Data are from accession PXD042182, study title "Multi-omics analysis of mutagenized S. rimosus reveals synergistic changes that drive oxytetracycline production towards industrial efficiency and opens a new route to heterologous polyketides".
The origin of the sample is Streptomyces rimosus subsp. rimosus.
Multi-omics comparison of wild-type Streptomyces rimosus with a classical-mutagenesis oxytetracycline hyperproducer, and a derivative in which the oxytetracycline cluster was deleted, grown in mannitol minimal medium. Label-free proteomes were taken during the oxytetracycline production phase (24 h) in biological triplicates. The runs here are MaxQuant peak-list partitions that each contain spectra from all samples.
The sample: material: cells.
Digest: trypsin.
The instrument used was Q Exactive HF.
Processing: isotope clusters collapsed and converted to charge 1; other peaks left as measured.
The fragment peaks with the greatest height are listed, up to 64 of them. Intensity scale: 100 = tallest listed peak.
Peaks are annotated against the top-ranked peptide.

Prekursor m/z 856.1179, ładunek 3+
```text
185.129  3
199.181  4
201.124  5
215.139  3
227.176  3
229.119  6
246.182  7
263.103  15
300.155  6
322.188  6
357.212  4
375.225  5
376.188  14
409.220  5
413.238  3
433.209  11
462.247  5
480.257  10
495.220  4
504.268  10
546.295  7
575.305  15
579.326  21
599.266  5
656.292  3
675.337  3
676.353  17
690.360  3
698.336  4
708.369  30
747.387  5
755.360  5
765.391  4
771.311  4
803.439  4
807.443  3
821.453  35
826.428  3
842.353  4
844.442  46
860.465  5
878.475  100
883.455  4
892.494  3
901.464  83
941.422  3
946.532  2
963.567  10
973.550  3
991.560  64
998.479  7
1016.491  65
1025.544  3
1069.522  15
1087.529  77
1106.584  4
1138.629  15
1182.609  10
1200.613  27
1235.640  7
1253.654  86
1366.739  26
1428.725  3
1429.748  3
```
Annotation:
ion	m/z
b2	185.129
int LL-28	199.181
int VE-28	201.124
int LL	227.176
int VE	229.119
y2	246.182
int FD	263.103
int AVE	300.155
b3	322.188
y3-18	357.212
y3	375.225
int LFD	376.188
b4	409.220
int AVEL	413.238
int GLFD	433.209
b5-18	462.247
b5	480.257
y4	504.268
y5	575.305
b6	579.326
int PATAEE	599.266
y6	676.353
b7-18	690.360
b7	708.369
y7	747.387
b8-18	803.439
b8	821.453
y8-18	826.428
y8	844.442
b9-18	860.465
b9	878.475
y9-18	883.455
y9	901.464
a10	963.567
b10-18	973.550
b10	991.560
y10-18	998.479
y10	1016.491
y11-18	1069.522
y11	1087.529
b11	1138.629
y12-18	1182.609
y12	1200.613
b12-18	1235.640
b12	1253.654
b13	1366.739
y14	1428.725
Matches:
1) ALHSAVELGLFDLLADGPATAEEVK, probability 0.99
Monoisotopic mass: 2565.3326 Da
Explained intensity: 94%
Cleavages seen: 22 of 24
Protein match: Demethylspheroidene O-methyltransferase (crtF1, A0ABY3YU44)
Species: Streptomyces rimosus
Stretches of unproven order: A1-L2, V24-K25